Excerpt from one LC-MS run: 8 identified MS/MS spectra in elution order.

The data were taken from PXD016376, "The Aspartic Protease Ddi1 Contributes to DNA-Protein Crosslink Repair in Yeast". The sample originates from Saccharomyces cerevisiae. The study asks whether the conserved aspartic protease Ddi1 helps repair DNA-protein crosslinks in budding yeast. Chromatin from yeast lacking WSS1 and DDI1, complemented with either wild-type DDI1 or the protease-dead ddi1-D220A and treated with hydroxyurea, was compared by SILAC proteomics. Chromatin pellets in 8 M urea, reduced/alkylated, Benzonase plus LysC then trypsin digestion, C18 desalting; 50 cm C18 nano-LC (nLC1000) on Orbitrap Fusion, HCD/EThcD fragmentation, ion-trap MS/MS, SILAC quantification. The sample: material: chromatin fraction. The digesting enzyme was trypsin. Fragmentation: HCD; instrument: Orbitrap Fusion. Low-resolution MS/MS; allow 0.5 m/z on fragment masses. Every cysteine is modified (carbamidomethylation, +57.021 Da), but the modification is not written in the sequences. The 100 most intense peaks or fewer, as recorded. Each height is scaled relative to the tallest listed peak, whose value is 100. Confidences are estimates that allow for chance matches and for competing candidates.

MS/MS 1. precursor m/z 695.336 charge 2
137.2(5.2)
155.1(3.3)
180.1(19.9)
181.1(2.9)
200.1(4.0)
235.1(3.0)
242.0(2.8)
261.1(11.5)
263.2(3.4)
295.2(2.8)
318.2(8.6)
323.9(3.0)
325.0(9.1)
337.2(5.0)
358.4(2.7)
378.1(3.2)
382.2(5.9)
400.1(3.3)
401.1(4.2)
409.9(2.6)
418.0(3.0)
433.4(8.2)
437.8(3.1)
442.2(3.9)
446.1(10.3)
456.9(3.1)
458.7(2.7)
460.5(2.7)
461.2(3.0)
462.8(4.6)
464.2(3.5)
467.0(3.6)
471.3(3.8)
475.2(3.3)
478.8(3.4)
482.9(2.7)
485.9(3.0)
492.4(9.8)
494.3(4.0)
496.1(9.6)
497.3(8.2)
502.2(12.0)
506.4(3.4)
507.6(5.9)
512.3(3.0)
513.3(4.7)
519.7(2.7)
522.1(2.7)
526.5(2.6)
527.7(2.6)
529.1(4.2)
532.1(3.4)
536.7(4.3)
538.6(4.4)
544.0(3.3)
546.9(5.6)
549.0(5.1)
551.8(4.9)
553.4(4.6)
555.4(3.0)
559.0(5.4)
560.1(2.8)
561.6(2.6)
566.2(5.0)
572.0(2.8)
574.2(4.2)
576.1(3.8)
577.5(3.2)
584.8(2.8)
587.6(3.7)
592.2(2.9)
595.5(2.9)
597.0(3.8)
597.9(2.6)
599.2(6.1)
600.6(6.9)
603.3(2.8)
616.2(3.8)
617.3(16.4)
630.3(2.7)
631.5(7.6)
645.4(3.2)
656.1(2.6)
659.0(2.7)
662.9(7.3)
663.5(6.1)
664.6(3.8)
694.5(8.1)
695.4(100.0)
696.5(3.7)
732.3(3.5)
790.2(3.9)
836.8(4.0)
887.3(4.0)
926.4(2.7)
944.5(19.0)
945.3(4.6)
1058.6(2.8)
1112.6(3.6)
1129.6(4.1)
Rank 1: LM[Oxidation]ANPDDPDNK[Label:13C(6)15N(2)]K[Label:13C(6)15N(2)]
Estimated confidence: 0.98
Theoretical neutral mass: 1388.6577 Da
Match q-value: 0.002
Ion assignments: 944.5 (y8) | 617.3 (y5) | 261.1 (b2) | 446.1 (b4) | 945.3 (y8 13C) | 1129.6 (y10) | 732.3 (y6) | 155.1 (y1) | 1058.6 (y9)

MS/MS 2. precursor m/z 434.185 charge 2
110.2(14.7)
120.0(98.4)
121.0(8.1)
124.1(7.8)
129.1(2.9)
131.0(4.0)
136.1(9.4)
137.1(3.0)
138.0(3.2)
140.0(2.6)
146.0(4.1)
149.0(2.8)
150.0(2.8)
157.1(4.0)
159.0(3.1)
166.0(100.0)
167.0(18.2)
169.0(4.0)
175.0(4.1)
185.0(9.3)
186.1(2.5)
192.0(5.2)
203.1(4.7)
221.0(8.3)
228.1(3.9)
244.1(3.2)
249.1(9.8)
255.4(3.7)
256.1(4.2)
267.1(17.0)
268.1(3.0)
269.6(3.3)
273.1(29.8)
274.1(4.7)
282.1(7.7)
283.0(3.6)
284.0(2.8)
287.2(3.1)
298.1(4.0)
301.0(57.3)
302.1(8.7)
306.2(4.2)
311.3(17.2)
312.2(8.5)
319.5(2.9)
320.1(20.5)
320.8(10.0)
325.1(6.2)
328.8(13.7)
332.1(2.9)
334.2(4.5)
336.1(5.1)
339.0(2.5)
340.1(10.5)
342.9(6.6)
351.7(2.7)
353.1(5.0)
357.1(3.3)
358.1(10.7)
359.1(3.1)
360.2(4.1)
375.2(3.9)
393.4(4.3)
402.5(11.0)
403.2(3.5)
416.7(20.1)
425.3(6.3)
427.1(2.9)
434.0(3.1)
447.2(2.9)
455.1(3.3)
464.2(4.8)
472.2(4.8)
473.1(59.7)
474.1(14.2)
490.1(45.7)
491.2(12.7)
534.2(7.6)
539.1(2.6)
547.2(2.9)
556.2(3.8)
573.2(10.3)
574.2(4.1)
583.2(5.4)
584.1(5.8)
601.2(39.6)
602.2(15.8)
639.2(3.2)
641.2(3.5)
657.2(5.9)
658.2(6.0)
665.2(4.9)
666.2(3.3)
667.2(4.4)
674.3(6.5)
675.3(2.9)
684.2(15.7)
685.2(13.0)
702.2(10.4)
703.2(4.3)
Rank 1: HYGDQTF
Estimated confidence: 0.95
Theoretical neutral mass: 866.3559 Da
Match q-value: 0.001
Ion assignments: 166.0 (y1) | 120.0 (imm F) | 473.1 (b4) | 301.0 (b2) | 601.2 (b5) | 273.1 (a2) | 267.1 (y2) | 602.2 (b5 13C) | 684.2 (b6-H2O) | 474.1 (b4 13C) | 358.1 (b3) | 340.1 (b3-H2O) | 702.2 (b6) | 573.2 (a5) | 249.1 (y2-H2O) | 136.1 (imm Y) | 584.1 (b5-NH3) | 703.2 (b6 13C) | 455.1 (b4-H2O) | 359.1 (b3 13C)

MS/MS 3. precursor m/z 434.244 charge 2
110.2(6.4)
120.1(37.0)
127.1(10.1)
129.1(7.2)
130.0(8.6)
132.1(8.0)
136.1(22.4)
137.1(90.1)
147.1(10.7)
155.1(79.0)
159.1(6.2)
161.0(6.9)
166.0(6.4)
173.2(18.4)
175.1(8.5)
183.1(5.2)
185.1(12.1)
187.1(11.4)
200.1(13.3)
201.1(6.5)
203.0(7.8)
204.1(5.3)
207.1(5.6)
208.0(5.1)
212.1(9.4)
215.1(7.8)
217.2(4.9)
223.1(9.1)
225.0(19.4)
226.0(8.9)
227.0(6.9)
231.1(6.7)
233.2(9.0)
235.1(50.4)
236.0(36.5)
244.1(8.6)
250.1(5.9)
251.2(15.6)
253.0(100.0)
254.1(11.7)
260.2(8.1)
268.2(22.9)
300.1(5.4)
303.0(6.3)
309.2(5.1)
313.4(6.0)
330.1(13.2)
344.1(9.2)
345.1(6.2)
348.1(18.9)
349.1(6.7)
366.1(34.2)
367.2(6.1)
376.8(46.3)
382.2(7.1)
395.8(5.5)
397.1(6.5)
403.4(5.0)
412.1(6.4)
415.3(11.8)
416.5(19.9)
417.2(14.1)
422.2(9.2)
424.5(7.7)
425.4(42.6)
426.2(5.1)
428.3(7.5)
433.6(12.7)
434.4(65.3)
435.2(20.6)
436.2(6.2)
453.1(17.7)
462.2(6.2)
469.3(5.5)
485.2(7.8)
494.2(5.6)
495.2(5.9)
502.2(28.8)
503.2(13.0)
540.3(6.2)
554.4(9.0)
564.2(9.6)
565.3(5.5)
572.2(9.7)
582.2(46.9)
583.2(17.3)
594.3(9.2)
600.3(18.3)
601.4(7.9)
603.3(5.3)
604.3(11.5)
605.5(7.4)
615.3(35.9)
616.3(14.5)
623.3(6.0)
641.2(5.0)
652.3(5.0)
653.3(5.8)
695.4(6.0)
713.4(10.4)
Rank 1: DHLSFIK[Label:13C(6)15N(2)]
Estimated confidence: 0.99
Theoretical neutral mass: 866.4742 Da
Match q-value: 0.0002
Ion assignments: 253.0 (b2) | 137.1 (y1-H2O) | 155.1 (y1) | 235.1 (b2-H2O) | 582.2 (b5-H2O) | 376.8 (y6++) | 425.4 (p-H2O++) | 120.1 (imm F) | 615.3 (y5) | 366.1 (b3) | 502.2 (y4) | 268.2 (y2) | 225.0 (a2) | 348.1 (b3-H2O) | 600.3 (b5) | 453.1 (b4) | 583.2 (b5-H2O 13C) | 616.3 (y5 13C) | 503.2 (y4 13C) | 415.3 (y3) | 713.4 (b6) | 601.4 (b5 13C) | 485.2 (y4-NH3) | 367.2 (b3 13C) | 695.4 (b6-H2O)

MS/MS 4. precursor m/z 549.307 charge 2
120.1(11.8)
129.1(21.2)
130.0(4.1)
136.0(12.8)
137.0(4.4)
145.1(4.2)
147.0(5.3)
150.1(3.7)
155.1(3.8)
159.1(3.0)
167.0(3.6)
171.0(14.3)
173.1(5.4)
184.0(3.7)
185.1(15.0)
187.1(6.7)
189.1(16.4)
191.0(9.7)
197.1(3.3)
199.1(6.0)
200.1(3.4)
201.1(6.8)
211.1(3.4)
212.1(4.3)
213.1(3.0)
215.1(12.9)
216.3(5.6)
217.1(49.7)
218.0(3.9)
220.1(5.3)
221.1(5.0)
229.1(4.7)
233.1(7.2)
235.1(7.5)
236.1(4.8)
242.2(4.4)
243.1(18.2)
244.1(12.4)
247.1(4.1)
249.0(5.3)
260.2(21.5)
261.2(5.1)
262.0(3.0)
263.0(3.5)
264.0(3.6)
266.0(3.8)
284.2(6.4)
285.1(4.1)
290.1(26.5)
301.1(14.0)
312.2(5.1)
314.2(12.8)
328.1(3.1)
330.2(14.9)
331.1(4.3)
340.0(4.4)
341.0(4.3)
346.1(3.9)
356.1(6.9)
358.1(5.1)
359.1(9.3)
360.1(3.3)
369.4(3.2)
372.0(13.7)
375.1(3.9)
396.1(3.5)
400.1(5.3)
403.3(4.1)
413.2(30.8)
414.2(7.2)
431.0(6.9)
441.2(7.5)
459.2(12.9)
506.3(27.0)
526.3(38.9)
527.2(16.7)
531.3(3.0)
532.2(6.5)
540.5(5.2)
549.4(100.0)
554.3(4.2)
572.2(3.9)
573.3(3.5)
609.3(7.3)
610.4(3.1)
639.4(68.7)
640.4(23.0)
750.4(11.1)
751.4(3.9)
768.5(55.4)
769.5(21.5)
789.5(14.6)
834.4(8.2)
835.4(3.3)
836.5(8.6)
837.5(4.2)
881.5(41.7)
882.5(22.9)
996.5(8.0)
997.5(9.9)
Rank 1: TDLELLVER[Label:13C(6)15N(4)]
Estimated confidence: 0.99
Theoretical neutral mass: 1096.6004 Da
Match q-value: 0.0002
Ion assignments: 639.4 (y5) | 768.5 (y6) | 217.1 (b2) | 881.5 (y7) | 526.3 (y4) | 413.2 (y3) | 640.4 (y5 13C) | 882.5 (y7 13C) | 769.5 (y6 13C) | 527.2 (y4 13C) | 189.1 (a2) | 185.1 (y1) | 330.2 (b3) | 459.2 (b4) | 314.2 (y2) | 750.4 (y6-H2O) | 996.5 (y8) | 414.2 (y3 13C) | 199.1 (b2-H2O) | 312.2 (b3-H2O) | 554.3 (b5-H2O) | 572.2 (b5)

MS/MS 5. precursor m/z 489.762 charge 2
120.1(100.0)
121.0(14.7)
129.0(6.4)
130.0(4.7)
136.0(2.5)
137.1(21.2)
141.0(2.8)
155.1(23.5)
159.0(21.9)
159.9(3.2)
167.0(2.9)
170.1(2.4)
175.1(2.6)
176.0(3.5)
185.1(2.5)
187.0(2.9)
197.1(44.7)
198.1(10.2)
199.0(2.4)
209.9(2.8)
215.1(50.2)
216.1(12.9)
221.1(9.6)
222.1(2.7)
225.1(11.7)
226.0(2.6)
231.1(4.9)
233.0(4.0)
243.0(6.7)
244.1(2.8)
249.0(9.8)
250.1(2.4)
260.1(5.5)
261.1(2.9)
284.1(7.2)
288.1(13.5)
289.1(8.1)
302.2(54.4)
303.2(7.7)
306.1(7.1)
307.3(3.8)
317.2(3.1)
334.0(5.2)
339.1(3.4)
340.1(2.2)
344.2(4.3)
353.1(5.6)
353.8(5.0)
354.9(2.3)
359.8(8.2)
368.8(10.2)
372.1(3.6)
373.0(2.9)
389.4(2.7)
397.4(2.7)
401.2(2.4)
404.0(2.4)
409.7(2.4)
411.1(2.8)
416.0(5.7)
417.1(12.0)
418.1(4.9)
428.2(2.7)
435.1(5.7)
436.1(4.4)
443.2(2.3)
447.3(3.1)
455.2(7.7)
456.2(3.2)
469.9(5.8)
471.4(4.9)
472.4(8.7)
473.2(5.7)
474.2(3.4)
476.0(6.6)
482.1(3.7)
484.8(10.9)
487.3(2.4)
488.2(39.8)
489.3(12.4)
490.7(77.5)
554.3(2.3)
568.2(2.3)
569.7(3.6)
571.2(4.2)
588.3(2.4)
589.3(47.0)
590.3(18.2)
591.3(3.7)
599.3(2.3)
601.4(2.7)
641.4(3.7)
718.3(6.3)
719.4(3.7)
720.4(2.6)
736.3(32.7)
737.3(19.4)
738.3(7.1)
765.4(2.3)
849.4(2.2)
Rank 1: ELFTWFK[Label:13C(6)15N(2)]
Estimated confidence: 0.99
Theoretical neutral mass: 977.5102 Da
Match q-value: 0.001
Ion assignments: 120.1 (imm F) | 302.2 (y2) | 215.1 (a2) | 589.3 (y4) | 736.3 (y5) | 155.1 (y1) | 159.0 (imm W) | 137.1 (y1-H2O) | 737.3 (y5 13C) | 590.3 (y4 13C) | 225.1 (b2-H2O) | 368.8 (y5++) | 359.8 (y5-H2O++) | 284.1 (y2-H2O) | 718.3 (y5-H2O) | 571.2 (y4-H2O) | 372.1 (b3-H2O) | 849.4 (y6)

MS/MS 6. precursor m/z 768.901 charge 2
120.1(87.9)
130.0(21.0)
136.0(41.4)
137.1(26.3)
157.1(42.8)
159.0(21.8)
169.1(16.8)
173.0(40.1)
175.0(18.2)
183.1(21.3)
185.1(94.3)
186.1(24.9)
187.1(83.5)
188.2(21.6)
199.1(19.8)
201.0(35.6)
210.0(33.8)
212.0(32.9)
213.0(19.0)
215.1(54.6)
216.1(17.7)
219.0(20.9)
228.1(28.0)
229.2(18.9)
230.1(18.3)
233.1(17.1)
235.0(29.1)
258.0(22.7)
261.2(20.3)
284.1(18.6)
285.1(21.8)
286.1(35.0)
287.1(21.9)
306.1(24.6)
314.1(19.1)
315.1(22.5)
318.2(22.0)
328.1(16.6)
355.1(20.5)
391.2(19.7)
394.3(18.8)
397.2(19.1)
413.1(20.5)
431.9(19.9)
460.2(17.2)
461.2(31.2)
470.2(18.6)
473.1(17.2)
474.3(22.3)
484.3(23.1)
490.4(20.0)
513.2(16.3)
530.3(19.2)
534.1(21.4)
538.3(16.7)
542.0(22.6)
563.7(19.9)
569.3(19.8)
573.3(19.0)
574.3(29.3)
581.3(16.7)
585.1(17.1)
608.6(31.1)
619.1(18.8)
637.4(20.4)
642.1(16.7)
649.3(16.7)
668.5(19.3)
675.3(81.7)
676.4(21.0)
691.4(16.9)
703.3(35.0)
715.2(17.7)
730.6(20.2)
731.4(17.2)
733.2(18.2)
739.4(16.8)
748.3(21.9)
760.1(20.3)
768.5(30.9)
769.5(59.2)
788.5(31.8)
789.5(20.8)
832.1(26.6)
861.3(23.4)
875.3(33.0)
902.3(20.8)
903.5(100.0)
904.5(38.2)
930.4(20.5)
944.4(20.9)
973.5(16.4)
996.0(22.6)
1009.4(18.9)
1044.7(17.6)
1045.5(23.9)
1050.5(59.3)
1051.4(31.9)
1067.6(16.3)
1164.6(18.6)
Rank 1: LATSNFDITLFER[Label:13C(6)15N(4)]
Estimated confidence: 0.99
Theoretical neutral mass: 1535.7859 Da
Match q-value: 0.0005
Ion assignments: 903.5 (y7) | 185.1 (y1 or b2) | 120.1 (imm F) | 675.3 (y5) | 1050.5 (y8) | 157.1 (a2) | 904.5 (y7 13C) | 286.1 (b3) | 1051.4 (y8 13C) | 788.5 (y6) | 461.2 (y3) | 574.3 (y4) | 676.4 (y5 13C) | 789.5 (y6 13C) | 355.1 (b4-H2O) | 760.1 (p-H2O++) | 314.1 (y2) | 470.2 (b5-NH3) | 1164.6 (y9)

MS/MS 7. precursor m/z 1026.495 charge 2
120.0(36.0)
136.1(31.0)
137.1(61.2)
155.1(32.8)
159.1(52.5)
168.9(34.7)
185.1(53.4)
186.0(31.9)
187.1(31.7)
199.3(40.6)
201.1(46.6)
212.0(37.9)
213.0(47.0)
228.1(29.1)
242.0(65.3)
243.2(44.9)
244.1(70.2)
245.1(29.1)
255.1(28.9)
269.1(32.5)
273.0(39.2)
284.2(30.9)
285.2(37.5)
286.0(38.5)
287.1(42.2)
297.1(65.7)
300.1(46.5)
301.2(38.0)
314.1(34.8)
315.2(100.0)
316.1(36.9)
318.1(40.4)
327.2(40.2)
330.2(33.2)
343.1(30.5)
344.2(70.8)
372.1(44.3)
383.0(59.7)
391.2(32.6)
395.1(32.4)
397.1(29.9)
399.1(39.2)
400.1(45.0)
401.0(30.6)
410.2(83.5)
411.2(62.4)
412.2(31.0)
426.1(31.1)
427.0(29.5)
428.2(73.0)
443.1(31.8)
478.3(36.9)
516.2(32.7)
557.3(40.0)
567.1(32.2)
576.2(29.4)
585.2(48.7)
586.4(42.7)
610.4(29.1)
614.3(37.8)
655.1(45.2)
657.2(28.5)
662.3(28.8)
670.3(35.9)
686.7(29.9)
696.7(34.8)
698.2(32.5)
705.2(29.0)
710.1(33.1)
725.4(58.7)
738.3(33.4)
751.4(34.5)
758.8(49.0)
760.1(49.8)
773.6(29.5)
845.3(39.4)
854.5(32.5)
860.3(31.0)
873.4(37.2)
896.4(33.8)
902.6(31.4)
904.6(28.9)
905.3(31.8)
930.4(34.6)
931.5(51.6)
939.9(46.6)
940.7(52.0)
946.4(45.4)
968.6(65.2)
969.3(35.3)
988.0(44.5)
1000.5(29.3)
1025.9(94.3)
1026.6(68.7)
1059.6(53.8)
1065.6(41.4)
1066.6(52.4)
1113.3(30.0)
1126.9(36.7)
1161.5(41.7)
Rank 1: ASNVAFAYDLSDLQELCK[Label:13C(6)15N(2)]
Estimated confidence: 0.90
Theoretical neutral mass: 2050.9761 Da
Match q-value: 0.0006
Ion assignments: 315.2 (y2) | 428.2 (y3) | 159.1 (b2) | 372.1 (b4) | 557.3 (y4) | 273.0 (b3) | 120.0 (imm F) | 155.1 (y1) | 443.1 (b5) | 136.1 (imm Y) | 1000.5 (y8) | 255.1 (b3-H2O)

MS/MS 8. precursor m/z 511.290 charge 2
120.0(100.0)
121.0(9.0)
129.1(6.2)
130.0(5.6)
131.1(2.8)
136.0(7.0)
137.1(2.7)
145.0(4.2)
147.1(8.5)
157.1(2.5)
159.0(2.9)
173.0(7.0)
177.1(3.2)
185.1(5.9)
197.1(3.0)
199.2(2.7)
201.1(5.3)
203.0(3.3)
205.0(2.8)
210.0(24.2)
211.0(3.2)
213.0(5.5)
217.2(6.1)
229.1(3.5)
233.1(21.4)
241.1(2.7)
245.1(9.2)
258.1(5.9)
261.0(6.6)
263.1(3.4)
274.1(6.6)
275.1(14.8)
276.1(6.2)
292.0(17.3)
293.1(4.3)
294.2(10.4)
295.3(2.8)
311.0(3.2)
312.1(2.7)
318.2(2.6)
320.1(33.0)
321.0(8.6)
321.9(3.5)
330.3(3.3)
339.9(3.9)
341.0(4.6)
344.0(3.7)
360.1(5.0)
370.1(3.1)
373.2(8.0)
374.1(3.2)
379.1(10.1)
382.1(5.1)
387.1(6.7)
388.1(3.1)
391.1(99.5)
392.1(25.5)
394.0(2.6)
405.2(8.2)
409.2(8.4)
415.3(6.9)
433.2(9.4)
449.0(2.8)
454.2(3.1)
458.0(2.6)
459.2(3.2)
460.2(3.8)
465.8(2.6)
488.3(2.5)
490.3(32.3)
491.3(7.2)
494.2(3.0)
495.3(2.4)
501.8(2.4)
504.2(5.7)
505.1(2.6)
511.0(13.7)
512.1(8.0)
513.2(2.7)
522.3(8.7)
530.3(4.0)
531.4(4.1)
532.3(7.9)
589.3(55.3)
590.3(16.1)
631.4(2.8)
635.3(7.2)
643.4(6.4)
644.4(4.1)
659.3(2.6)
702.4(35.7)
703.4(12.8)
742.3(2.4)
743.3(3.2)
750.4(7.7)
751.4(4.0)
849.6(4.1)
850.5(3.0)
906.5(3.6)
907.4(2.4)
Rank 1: N[Deamidated]GFIVVPFK
Estimated confidence: 0.99
Theoretical neutral mass: 1020.5644 Da
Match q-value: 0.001
Ion assignments: 120.0 (imm F) | 391.1 (y3) | 589.3 (y5) | 702.4 (y6) | 320.1 (b3) | 490.3 (y4) | 392.1 (y3 13C) | 292.0 (a3) | 590.3 (y5 13C) | 703.4 (y6 13C) | 294.2 (y2) | 433.2 (b4) | 147.1 (y1) | 405.2 (a4) | 373.2 (y3-H2O) | 532.3 (b5) | 491.3 (y4 13C) | 173.0 (b2) | 129.1 (y1-H2O) | 145.0 (a2) | 849.6 (y7) | 906.5 (y8) | 631.4 (b6) | 907.4 (y8 13C)